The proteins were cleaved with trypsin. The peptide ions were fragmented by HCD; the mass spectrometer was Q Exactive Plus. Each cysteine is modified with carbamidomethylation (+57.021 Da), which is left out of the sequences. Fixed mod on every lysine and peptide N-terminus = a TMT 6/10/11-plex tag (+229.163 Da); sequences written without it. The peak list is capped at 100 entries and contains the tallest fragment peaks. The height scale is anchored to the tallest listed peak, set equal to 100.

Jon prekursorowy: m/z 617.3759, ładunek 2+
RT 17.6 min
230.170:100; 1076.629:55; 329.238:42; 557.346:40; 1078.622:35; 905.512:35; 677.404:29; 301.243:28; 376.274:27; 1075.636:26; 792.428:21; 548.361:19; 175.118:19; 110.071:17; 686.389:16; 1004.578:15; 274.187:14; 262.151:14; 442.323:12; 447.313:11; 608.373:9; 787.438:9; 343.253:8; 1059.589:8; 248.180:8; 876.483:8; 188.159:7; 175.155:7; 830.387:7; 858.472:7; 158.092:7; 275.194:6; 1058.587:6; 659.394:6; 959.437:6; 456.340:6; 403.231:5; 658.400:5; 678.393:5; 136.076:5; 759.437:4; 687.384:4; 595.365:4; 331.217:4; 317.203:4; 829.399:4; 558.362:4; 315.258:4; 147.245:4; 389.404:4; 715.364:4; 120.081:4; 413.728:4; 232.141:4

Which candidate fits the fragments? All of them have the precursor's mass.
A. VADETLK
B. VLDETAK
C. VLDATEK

VLDETAK, option B.

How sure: 99%
Peak annotations: 376.27 (y1), 447.31 (y2), 548.36 (y3), 677.40 (y4), 792.43 (y5), 905.51 (y6), 329.24 (b1), 442.32 (b2), 557.35 (b3), 686.39 (b4), 787.44 (b5), 858.47 (b6), 659.39 (y4-H2O), 301.24 (a1), 658.40 (a4), 608.37 (precursor-H2O(2+)), 230.17 (cleaved tag)